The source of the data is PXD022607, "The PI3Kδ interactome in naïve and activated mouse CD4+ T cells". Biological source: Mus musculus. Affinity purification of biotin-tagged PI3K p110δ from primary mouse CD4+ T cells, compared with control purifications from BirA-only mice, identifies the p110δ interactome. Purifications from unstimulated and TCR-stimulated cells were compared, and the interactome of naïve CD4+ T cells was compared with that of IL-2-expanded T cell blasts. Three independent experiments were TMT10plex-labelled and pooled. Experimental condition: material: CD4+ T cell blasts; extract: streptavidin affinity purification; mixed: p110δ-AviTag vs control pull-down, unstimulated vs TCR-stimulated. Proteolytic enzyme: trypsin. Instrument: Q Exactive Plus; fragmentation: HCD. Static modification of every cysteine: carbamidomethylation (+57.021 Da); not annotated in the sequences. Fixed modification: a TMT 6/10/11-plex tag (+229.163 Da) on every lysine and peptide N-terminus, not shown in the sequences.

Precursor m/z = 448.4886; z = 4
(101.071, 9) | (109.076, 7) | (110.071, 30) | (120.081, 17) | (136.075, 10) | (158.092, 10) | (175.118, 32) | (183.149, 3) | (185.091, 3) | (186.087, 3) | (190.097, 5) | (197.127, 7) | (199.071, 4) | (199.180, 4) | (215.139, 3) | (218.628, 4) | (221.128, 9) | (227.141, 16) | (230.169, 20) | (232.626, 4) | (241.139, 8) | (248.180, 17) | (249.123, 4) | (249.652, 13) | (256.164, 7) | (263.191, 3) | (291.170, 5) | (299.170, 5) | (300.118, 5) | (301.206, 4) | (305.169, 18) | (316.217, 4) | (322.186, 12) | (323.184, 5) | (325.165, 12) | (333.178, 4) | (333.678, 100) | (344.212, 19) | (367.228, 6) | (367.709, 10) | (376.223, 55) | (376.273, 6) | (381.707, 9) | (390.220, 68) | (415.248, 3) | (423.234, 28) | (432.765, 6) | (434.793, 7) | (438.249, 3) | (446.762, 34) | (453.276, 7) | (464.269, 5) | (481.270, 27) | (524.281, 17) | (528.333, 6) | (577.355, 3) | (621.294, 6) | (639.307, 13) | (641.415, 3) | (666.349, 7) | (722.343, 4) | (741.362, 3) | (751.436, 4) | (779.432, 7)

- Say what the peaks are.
  101.071 Q immonium, 110.071 H immonium, 120.081 F immonium, 158.092 y(1)-NH3, 175.118 y(1), 186.087 int QG, 221.128 int TF-CO, 230.169 whole tag, 232.626 b(2)-NH3 2+, 241.139 b(2) 2+, 249.123 int TF, 299.170 int QGL, 305.169 b(3) 2+, 316.217 a(1), 322.186 y(2), 325.165 b(4)-NH3 2+, 333.678 b(4) 2+, 344.212 b(1), 381.707 b(5)-NH3 2+, 390.220 b(5) 2+, 423.234 y(3), 438.249 b(6)-NH3 2+, 446.762 b(6) 2+, 453.276 a(2), 481.270 b(2), 524.281 y(4), 621.294 y(5)-H2O, 639.307 y(5), 666.349 b(4), 722.343 y(6)-CH4SO, 751.436 a(5), 779.432 b(5)

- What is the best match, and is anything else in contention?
  NHQGLLLM(ox)DTTFR
Match confidence: 99%

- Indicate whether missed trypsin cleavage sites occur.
  No, none.

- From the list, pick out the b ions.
  b1, b2, b3, b4, b5 and b6.

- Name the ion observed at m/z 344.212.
  It is b(1) at m/z 344.212: the first residue (N), charge 1+.

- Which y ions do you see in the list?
  y1, y2, y3, y4 and y5.